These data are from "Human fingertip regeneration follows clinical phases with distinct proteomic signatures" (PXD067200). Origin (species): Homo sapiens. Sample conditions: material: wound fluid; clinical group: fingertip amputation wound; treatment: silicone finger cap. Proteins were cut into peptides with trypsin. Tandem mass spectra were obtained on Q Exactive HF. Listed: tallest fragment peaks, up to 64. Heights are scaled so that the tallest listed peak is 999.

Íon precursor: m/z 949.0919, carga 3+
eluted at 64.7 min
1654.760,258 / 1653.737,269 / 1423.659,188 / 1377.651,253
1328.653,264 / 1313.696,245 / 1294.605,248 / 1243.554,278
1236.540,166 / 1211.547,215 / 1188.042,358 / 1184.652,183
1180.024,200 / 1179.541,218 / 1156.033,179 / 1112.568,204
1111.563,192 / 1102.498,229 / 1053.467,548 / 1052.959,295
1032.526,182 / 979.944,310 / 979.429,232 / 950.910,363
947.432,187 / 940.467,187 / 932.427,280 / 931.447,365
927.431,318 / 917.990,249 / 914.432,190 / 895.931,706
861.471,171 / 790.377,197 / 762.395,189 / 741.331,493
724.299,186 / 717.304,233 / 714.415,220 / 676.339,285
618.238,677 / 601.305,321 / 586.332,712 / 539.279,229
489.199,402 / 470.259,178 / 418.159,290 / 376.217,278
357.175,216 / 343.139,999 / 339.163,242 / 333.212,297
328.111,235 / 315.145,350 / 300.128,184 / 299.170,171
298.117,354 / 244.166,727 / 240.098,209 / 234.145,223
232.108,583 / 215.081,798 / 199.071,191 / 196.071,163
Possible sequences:
- [Formyl]-WQQGNVFSC[Carbamidomethyl]SVM[Oxidation]HEALHNHYTQK - 0.80
Explained peaks: 215.081 [b1+]; 300.128 [internal QGN]; 315.145 [a2+]; 343.139 [b2+]; 376.217 [y3+]; 539.279 [y4+]; 676.339 [y5+]; 724.299 [b6-NH3+]; 741.331 [b6+]; 790.377 [y6+]; 927.431 [y7+]; 947.432 [y16-CH4SO++]; 950.910 [b16-H2O++]; 979.429 [y16++]; 1052.959 [y17++]; 1053.467 [y17++ iso1]; 1102.498 [y18++]; 1111.563 [y9+]; 1112.568 [y9+ iso1]; 1156.033 [y20-CH4SO++]; 1179.541 [y20-NH3++]; 1188.042 [y20++]; 1243.554 [y21-NH3++]; 1377.651 [y11+]